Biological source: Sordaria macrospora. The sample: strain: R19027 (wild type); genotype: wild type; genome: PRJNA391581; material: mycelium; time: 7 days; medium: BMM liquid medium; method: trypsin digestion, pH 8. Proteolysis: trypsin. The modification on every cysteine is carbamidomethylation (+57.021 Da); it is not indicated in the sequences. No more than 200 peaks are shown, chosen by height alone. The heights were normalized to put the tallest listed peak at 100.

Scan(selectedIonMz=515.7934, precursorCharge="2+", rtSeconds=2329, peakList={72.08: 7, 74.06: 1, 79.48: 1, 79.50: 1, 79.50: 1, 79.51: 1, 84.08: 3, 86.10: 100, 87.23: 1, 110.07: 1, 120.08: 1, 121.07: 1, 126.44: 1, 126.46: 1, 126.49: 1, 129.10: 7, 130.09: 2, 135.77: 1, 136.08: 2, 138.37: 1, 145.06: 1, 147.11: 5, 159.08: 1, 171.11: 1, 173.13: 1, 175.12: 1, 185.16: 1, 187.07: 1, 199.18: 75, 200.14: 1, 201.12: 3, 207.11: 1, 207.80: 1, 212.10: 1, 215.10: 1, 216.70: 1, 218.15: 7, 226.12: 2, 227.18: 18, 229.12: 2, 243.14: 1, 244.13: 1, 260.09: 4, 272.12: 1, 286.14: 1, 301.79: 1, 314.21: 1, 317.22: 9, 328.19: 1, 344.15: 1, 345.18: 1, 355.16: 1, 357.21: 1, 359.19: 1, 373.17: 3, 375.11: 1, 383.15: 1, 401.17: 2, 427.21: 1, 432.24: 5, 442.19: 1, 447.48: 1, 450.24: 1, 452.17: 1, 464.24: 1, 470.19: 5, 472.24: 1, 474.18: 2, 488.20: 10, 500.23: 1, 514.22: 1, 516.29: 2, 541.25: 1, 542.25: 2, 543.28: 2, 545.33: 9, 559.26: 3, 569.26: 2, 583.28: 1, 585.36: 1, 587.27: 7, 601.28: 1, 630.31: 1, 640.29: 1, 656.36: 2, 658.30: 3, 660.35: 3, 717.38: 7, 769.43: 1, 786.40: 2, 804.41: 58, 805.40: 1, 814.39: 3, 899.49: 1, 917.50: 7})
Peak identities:
mz,ion
147.11,y1
218.15,y2
317.22,y3
432.24,y4
545.33,y5
660.35,y6
717.38,y7
359.19,y7^2
804.41,y8
917.50,y9
227.18,b2
314.21,b3
129.10,y1-H2O
130.09,y1-NH3
200.14,y2-H2O
201.12,y2-NH3
786.40,y8-H2O
899.49,y9-H2O
450.24,y9-H2O^2
199.18,a2
145.06,int(SG)
171.11,int(VA)
215.10,int(DV)
229.12,int(DL)
260.09,int(SGD)
286.14,int(GDL)
328.19,int(LDV)
344.15,int(DLD)
373.17,int(LSGD)
401.17,int(GDLD)
72.08,Imm-V
84.08,Imm-K-NH3
86.10,Imm-L/I
Candidates:
#1 LLSGDLDVAK, 99%
Elemental formula: C45H79N11O16; Backbone bonds with an ion: 9 of 9; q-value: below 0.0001; Protein: AP complex subunit beta (SMACR_06034, A0A8S8ZAG0); Protein positions: 530-539; Protein's organism: Sordaria macrospora; Precursor neutral mass: 1029.572 Da